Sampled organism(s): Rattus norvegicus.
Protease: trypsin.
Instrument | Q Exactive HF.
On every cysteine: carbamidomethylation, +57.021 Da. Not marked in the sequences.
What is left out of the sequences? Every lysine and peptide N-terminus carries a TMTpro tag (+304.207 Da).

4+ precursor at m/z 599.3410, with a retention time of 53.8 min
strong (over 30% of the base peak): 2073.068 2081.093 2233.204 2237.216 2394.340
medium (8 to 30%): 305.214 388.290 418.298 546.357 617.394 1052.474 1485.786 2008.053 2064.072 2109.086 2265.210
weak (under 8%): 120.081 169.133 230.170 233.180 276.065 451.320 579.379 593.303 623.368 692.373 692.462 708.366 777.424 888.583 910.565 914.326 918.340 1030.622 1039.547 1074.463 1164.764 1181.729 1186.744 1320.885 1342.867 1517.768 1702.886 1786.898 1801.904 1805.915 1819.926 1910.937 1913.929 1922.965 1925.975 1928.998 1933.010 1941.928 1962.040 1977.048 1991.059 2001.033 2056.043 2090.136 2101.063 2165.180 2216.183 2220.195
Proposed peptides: {"LQACCDKPVLQK and a sodium ion in place of a proton (+21.982 Da), position not fixed by the fragments": 0.40, "other": 0.60}
Assigned peaks: 451.320: y1, 579.379: y2, 692.462: y3, 888.583: y5, 1320.885: y6, 1977.048: y11, 418.298: b1, 546.357: b2, 617.394: b3, 777.424: b4, 1074.463: b6, 1702.886: b9, 2394.340: prec, 305.214: whole tag